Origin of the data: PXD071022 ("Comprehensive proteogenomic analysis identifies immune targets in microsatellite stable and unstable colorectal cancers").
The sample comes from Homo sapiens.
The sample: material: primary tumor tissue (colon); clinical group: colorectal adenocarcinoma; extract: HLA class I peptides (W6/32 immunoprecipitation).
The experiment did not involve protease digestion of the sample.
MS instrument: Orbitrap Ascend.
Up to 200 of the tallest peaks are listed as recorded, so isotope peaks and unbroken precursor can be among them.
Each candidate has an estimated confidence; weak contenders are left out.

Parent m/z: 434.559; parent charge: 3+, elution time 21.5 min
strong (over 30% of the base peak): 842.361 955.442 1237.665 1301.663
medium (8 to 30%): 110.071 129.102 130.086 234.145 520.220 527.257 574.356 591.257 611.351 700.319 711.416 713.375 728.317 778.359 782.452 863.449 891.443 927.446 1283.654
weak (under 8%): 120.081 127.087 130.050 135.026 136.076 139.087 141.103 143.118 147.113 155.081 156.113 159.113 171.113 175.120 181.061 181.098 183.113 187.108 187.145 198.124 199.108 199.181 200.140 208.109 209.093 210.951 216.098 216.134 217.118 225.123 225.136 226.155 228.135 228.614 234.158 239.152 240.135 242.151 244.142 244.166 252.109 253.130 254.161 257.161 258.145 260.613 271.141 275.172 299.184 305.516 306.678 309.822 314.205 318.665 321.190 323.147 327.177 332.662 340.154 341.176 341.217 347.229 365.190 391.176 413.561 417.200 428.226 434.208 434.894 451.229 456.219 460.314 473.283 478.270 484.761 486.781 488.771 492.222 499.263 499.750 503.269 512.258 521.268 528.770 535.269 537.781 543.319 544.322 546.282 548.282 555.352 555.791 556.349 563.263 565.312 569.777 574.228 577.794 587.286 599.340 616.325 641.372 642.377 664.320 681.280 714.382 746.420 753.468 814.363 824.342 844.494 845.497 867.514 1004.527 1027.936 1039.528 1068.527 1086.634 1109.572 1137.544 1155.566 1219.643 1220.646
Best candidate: RSM[Oxidation]EAHNILSK (near certain)
PTMs: oxidation on M3; Formula: C53H92N18O18S; Theoretical neutral mass: 1300.6558 Da; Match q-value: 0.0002; Protein's organism: Homo sapiens; Residues whose order the peaks leave open: R1-S2
Peak identities: 110.071 H immonium; 129.102 y1-H2O; 130.086 y1-NH3; 147.113 y1; 216.134 y2-H2O; 217.118 y2-NH3; 234.145 y2; 244.142 b2; 260.613 b4++; 314.205 internal-ILS; 323.147 internal-AHN; 327.177 b3-CH4SO; 341.217 internal-NIL; 347.229 y3; 365.190 internal-HNI; 391.176 b3; 456.219 b4-CH4SO; 460.314 y4; 492.222 a4; 520.220 b4; 527.257 b5-CH4SO; 563.263 a5; 574.228 b5-NH3; 574.356 y5; 591.257 b5; 664.320 b6-CH4SO; 700.319 a6; 711.416 y6; 728.317 b6; 778.359 b7-CH4SO; 782.452 y7; 814.363 a7; 824.342 b7-H2O; 842.361 b7; 891.443 b8-CH4SO; 927.446 a8; 955.442 b8; 1004.527 b9-CH4SO; 1068.527 b9; 1137.544 b10-H2O; 1155.566 b10; 1301.663 prec